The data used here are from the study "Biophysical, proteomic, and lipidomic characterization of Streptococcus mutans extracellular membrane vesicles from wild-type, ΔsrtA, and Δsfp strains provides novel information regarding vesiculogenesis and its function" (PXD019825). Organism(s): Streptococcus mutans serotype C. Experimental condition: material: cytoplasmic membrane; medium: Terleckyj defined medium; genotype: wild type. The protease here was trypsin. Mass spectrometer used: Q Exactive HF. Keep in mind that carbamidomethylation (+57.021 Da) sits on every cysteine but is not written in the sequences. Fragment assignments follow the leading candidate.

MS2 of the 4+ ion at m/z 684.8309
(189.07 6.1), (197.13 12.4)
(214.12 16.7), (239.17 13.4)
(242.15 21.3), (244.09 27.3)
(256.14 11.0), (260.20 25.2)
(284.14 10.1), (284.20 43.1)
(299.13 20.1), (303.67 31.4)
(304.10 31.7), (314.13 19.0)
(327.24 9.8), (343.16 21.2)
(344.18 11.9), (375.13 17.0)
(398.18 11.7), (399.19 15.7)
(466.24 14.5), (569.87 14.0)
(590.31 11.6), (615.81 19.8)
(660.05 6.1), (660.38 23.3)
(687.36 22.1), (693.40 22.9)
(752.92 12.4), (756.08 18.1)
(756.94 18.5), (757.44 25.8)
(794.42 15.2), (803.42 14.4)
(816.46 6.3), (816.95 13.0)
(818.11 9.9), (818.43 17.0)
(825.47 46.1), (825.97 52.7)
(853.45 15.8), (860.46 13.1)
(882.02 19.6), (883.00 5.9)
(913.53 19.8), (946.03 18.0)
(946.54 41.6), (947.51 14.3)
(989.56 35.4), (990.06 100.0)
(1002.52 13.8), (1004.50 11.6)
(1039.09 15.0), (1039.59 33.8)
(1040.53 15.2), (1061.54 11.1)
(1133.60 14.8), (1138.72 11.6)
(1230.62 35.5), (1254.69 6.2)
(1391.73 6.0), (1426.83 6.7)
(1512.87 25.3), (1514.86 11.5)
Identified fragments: {"y3": 399.19, "y10 2+": 615.81, "y6-H2O": 693.40, "y8": 1002.52, "y10": 1230.62}
Match: FGLPTDYSPWNVEPMYQALKHDK
Confidence in the match: 60%
Close rivals: -
Observed mass: 2735.294 Da